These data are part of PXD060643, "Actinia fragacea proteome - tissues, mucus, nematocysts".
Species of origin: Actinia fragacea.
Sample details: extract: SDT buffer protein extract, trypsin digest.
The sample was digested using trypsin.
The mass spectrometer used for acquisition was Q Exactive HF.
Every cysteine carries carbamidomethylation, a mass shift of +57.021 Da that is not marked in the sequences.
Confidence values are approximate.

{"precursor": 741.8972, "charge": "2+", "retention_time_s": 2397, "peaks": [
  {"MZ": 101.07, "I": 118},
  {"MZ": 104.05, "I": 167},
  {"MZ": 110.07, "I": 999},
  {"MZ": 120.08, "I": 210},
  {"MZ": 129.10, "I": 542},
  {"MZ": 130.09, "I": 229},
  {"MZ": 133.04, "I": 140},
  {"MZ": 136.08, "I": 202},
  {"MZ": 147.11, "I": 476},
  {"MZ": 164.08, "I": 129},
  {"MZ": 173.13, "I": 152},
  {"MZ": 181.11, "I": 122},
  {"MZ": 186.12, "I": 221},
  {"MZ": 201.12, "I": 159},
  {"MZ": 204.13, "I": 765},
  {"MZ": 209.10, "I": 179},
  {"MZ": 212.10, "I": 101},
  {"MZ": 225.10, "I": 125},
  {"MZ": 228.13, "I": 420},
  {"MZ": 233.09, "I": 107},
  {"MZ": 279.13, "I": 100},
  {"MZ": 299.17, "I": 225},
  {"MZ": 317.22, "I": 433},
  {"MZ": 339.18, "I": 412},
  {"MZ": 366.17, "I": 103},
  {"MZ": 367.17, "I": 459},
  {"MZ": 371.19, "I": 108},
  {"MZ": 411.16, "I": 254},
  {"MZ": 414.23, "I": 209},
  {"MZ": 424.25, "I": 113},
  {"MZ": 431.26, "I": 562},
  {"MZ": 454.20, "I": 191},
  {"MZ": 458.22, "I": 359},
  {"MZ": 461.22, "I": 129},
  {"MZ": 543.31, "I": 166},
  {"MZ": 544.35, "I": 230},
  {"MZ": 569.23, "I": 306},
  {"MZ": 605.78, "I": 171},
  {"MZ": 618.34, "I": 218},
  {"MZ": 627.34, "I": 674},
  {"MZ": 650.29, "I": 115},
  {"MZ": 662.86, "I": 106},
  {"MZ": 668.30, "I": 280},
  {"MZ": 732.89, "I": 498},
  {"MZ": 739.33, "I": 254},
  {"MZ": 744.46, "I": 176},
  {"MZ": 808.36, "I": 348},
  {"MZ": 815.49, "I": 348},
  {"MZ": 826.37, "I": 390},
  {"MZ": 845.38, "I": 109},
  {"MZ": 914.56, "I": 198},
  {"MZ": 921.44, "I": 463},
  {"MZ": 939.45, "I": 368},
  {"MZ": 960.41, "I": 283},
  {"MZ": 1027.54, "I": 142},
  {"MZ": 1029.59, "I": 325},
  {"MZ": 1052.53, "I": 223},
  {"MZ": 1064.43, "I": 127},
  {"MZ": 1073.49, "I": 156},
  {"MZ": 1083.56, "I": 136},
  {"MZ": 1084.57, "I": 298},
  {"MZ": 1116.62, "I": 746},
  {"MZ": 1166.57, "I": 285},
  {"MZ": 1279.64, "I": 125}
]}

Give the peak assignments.
147.11 y1 +K; 204.13 y2 +G; 317.22 y3 +L; 431.26 y4 +N; 744.46 y7 +SII; 815.49 y8 +A; 914.56 y9 +V; 1029.59 y10 +D; 1116.62 y11 +S; 627.34 y12^2 +H; 662.86 y13^2 +A; 367.17 b4; 454.20 b5 +S; 569.23 b6 +D; 668.30 b7 +V; 739.33 b8 +A; 826.37 b9 +S; 939.45 b10 +I; 1052.53 b11 +I; 1166.57 b12 +N; 129.10 y1-H2O; 130.09 y1-NH3; 186.12 y2-H2O; 414.23 y4-NH3; 618.34 y12-H2O^2; 212.10 b3-H2O; 650.29 b7-H2O; 808.36 b9-H2O; 921.44 b10-H2O; 461.22 b10-H2O^2; 339.18 a4; 732.89 p-H2O^2; 173.13 int SI-CO; 181.11 int AH-CO; 201.12 int SI; 209.10 int AH; 225.10 int HS; 228.13 int IN; 411.16 int AHSD; 110.07 imm. H

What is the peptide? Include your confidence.
ASAHSDVASIINLGK - 99%